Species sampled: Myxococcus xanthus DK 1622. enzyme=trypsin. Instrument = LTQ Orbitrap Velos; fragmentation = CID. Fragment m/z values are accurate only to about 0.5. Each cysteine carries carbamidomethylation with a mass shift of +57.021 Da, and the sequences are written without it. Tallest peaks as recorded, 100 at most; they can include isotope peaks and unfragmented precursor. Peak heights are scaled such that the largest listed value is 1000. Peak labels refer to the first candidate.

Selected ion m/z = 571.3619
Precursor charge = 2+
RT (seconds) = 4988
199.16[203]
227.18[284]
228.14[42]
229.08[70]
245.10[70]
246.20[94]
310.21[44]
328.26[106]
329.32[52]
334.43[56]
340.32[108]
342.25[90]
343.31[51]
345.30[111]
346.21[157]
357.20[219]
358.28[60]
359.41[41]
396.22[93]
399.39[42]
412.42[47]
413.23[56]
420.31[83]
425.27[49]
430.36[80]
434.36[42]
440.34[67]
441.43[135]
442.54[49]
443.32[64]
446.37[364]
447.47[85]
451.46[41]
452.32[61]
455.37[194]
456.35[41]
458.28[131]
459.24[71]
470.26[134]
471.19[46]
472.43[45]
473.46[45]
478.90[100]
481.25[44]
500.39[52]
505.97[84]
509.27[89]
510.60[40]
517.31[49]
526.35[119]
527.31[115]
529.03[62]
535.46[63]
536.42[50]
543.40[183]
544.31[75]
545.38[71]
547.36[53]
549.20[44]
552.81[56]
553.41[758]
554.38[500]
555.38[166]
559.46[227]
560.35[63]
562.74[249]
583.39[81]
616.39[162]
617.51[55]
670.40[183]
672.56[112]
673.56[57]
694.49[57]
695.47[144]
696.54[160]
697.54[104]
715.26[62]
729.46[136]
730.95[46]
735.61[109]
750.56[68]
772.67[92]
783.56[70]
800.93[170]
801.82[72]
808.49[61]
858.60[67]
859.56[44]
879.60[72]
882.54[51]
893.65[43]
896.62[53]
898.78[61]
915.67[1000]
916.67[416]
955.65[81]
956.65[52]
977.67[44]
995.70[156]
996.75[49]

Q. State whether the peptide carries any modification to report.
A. The answer is no.

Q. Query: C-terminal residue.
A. Lysine, i.e. K.

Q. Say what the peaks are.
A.
mz,ion
246.20,y2 +VK
345.30,y3 +V
446.37,y4 +T
559.46,y5 +L
672.56,y6 +L
915.67,y8 +DQ
227.18,b2 +LI
342.25,b3 +D
470.26,b4 +Q
583.39,b5 +L
696.54,b6 +L
896.62,b8 +TV
995.70,b9 +V
328.26,y3-NH3
783.56,y7-NH3
452.32,b4-H2O
879.60,b8-NH3
977.67,b9-H2O
199.16,a2
447.47,y4 M+1
471.19,b4 M+1
560.35,y5 M+1
673.56,y6 M+1
916.67,y8 M+1
996.75,b9 M+1

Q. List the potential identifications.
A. LIDQLLTVVK
How sure: 99%
Next best: none

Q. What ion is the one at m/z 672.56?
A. The peak at m/z 672.56 is y6: the last 6 residues (LLTVVK), charge 1+.

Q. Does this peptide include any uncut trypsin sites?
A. Missed cleavages: none.